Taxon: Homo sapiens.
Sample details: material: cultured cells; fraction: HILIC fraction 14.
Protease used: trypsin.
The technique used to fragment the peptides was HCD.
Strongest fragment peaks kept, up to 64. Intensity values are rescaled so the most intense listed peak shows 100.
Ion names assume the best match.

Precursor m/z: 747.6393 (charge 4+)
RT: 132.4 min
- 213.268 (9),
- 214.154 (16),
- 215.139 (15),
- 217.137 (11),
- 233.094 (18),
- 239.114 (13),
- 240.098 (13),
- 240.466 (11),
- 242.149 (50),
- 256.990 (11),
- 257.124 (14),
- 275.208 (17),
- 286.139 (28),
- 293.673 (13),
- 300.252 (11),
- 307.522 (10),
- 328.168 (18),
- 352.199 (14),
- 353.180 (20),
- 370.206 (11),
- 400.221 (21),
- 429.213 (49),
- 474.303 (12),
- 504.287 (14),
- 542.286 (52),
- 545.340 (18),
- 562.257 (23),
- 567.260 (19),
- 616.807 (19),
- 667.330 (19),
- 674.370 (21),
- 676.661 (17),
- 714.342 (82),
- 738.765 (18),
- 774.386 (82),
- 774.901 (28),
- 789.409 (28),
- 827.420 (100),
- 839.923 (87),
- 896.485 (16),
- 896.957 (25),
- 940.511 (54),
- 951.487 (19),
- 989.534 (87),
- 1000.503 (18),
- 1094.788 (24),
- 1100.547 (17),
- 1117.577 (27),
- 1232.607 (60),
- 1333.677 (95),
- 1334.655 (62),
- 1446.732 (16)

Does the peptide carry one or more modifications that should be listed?
No reportable modification.

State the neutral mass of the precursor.
Evaluating 4 × (m/z − 1.00728) gives 2986.528 Da.

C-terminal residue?
Lysine, symbol K.

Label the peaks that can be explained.
ion	m/z
y2 +KK	275.208
y4 +QA	474.303
y5 +A	545.340
y6 +E	674.370
y7 +D	789.409
y9 +SL	989.534
y10 +Q	1117.577
y11 +D	1232.607
y11^2	616.807
y12 +T	1333.677
y12^2	667.330
y13 +I	1446.732
y14^2 +T	774.386
y15^2 +M	839.923
b4	429.213
b5 +I	542.286
b7 +GD	714.342
b8 +I	827.420
b9 +L	940.511
y10-17	1100.547
y17-18^2	951.487
internal LQ-28	214.154
internal TI	215.139
internal MT	233.094
internal LQ	242.149
internal QQ	257.124
internal DIG	286.139
internal LQQ	370.206

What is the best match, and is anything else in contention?
GKQDIGDILQQIMTITDQSLDEAQAKK
How sure: almost certain, 99%

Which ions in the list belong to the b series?
b4, b5, b7, b8 and b9.

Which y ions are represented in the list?
y2, y4, y5, y6, y7, y9, y10, y11, y12, y13, y14 and y15.

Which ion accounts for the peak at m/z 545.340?
For m/z 545.340, the assignment is y5: the last 5 residues (AQAKK), charge 1+.

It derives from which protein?
Pre-B-cell leukemia transcription factor 2 (PBX2, P40425), residues 49 to 75.